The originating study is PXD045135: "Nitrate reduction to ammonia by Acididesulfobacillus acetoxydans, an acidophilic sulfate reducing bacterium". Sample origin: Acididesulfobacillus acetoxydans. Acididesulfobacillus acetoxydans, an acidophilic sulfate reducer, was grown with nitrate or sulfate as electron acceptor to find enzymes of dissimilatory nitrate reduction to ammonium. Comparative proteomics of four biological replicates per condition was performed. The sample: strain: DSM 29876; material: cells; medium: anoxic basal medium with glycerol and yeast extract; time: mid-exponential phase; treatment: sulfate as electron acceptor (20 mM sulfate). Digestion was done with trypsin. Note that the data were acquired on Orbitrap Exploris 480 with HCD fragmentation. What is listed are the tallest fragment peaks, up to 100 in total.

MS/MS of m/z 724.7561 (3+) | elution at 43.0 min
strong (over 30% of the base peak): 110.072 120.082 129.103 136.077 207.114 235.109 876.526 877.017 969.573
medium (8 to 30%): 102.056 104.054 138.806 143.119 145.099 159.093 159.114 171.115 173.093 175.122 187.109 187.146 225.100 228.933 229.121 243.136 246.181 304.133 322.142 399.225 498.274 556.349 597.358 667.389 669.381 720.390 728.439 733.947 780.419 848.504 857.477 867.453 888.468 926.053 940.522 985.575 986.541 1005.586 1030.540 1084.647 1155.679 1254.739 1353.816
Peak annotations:
| m/z | ion |
|---|---|
| 246.181 | y2 |
| 556.349 | y6 |
| 728.439 | y8 |
| 857.477 | y9 |
| 985.575 | y10 |
| 1084.647 | y11 |
| 1155.679 | y12 |
| 1254.739 | y13 |
| 1353.816 | y14 |
| 733.947 | y15²⁺ |
| 876.526 | y18²⁺ |
| 926.053 | y19²⁺ |
| 969.573 | y20²⁺ |
| 235.109 | b2 |
| 322.142 | b3 |
| 129.103 | y1-H2O |
| 304.133 | b3-H2O |
| 207.114 | a2 |
| 143.119 | internal-VA-CO |
| 145.099 | internal-AT-CO |
| 159.114 | internal-SV-CO |
| 171.115 | internal-VA |
| 173.093 | internal-AT |
| 187.109 | internal-SV |
| 229.121 | internal-DI |
| 399.225 | internal-GDII |
| 102.056 | imm. E |
| 136.077 | imm. Y |
Likeliest peptide: YASVGDIIVVAVKEATPGGVVK
Confidence in the match: 0.99
PTMs: none; Intensity explained: 65%; Backbone bonds with an ion: 13 of 21; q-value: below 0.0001; Protein: Large ribosomal subunit protein uL14 (rplN, A0A8S0WWB0); Precursor neutral mass: 2171.246 Da